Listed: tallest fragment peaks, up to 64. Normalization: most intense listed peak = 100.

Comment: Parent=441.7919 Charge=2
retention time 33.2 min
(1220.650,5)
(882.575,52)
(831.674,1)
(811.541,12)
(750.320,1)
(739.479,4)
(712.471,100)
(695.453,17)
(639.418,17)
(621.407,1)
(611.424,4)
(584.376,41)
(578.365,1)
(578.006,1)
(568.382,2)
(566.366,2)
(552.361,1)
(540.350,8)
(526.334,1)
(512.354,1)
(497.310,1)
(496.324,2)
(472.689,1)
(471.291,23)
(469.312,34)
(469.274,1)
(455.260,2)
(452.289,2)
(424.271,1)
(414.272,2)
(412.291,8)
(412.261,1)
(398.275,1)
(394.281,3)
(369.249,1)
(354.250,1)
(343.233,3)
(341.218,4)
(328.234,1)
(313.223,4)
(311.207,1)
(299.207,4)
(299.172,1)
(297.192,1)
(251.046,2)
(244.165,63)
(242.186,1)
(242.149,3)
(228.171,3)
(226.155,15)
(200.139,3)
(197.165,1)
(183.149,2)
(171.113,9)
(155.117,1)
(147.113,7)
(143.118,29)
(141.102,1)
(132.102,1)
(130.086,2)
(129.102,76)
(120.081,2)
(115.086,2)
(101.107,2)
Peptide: AVKLGAVPK (99%)
Mods: none | Elemental formula: C41H75N11O10 | Calculated mass: 881.5698 Da | Error: -0.7 ppm | Share of listed intensity explained: 88% | Cleavages seen: 8 of 8 | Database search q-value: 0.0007 | Protein match: Sacsin (SACS, Q9NZJ4) | Residues: 2493-2501 | Taxon: Homo sapiens | Precursor neutral mass: 881.569 Da
Ion assignments: 147.113 (y1+); 244.165 (y2+); 343.233 (y3+); 414.272 (y4+); 471.291 (y5+); 584.376 (y6+); 712.471 (y7+); 811.541 (y8+); 171.113 (b2+); 299.207 (b3+); 412.291 (b4+); 469.312 (b5+); 540.350 (b6+); 639.418 (b7+); 129.102 (y1-H2O+); 130.086 (y1-NH3+); 394.281 (b4-H2O+); 452.289 (b5-NH3+); 226.155 (b5-H2O++); 621.407 (b7-H2O+); 311.207 (b7-H2O++); 143.118 (a2+); 512.354 (a6+); 611.424 (a7+); 882.575 (prec+); 228.171 (int(VK)); 242.149 (int(LGA)); 242.186 (int(KL)); 341.218 (int(LGAV)); 398.275 (int(VKLG)); 101.107 (immonium K)

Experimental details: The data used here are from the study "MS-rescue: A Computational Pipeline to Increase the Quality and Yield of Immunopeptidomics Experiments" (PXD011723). Species: Homo sapiens. Sample conditions: strain: Jurkat; material: cells; health: T-cell acute lymphoblastic leukemia; treatment: lysis with sodium deoxycholate; dose: 0.25% (w/v); extract: HLA class I immunoprecipitation (W6/32); fraction: pooled odd fractions. No protease was added before measurement. Acquisition instrument: Orbitrap Fusion Lumos.